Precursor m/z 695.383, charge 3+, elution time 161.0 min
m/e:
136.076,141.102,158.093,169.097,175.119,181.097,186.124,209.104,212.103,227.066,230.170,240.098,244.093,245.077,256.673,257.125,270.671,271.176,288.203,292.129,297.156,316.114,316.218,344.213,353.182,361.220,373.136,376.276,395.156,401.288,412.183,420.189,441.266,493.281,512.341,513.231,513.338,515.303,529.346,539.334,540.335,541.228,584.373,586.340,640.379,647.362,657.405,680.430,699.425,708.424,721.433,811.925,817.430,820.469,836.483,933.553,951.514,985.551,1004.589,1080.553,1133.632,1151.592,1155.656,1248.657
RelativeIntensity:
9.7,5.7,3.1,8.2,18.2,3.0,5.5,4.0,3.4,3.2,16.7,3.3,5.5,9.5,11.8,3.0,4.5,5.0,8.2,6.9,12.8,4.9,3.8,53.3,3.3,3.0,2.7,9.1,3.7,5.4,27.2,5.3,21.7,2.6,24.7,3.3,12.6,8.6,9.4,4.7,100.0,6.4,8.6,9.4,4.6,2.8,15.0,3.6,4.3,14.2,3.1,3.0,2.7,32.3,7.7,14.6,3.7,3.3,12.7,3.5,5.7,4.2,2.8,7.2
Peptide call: [+229.1629]-NPVPAQDEALYQQLLR [near certain]
PTMs: a TMT 6/10/11-plex tag on the N-terminus; Elemental formula: C90[13C]4H151N24[15N]O28; Calculated monoisotopic mass: 2083.1265 Da; Share of listed intensity explained: 81%; From protein: Chloride intracellular channel protein 3 (CLIC3, O95833); Protein positions: 118-133; Taxon: Homo sapiens; Observed mass: 2083.127 Da; Order not shown by the fragments: P4-A5
Labelled peaks:
136.076: immonium Y
141.102: PA-28 internal
158.093: y1-17
169.097: PA internal
175.119: y1
227.066: DE-18 internal
230.170: tag ion
244.093: QD internal
245.077: DE internal
257.125: QQ internal
271.176: y2-17
288.203: y2
292.129: YQ internal
297.156: PAQ internal
316.114: DEA internal
316.218: a1
344.213: b1
373.136: QDE internal
401.288: y3
412.183: PAQD internal
420.189: YQQ internal
441.266: b2
493.281: PVPAQ internal
512.341: a3
529.346: y4
540.335: b3
541.228: PAQDE internal
640.379: y5-17
657.405: y5
680.430: a5
708.424: b5
820.469: y6
836.483: b6
933.553: y7
951.514: b7
1004.589: y8
1080.553: b8
1133.632: y9
1151.592: b9
1248.657: y10

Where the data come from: Organism(s): Homo sapiens. Recorded for this sample: material: lung tissue; clinical group: never-smoker lung adenocarcinoma without EGFR or ALK alteration; extract: tryptic peptides, high-pH reversed-phase fraction, global proteome; fraction: 12. Cleaved with trypsin. Note that the data were acquired on Q Exactive with HCD fragmentation.